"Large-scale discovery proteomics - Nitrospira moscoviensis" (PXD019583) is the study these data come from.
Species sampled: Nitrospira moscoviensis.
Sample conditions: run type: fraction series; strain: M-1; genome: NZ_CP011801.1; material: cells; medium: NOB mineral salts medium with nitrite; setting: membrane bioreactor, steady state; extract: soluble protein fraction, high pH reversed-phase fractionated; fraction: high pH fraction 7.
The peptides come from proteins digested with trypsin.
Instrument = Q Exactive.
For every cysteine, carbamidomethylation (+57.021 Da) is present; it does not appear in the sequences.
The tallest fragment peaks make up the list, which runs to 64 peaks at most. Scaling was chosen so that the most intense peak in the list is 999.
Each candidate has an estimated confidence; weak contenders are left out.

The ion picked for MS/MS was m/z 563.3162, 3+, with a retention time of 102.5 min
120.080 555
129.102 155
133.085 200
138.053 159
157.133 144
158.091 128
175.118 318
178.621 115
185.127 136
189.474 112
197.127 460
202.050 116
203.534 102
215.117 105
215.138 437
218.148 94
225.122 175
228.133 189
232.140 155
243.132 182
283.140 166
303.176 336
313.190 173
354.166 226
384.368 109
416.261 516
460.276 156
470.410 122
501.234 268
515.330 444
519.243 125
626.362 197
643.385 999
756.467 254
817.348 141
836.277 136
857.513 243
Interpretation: EIEFLAQTIQVLAGR
Estimated confidence: very high
Formula: C76H126N20O23 | Theoretical neutral mass: 1686.9305 Da | Mass error: -2.2 ppm | Cleavages seen: 10 of 14 | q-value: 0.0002 | Source protein: (Glutamate-ammonia-ligase) adenylyltransferase, subunit B (glnEb, A0A0K2G9U0) | Residues: 437-451 | Taxon: Nitrospira moscoviensis | Stretches of unproven order: E1-I2, E3-F4, L5-Q7
Peak identities:
* 175.118 = y1
* 232.140 = y2
* 303.176 = y3
* 416.261 = y4
* 515.330 = y5
* 643.385 = y6
* 756.467 = y7
* 857.513 = y8
* 243.132 = b2
* 519.243 = b4
* 158.091 = y1-NH3
* 215.117 = y2-NH3
* 626.362 = y6-NH3
* 225.122 = b2-H2O
* 354.166 = b3-H2O
* 501.234 = b4-H2O
* 215.138 = a2
* 157.133 = int. LA-CO
* 185.127 = int. LA
* 228.133 = int. QV
* 120.080 = imm. F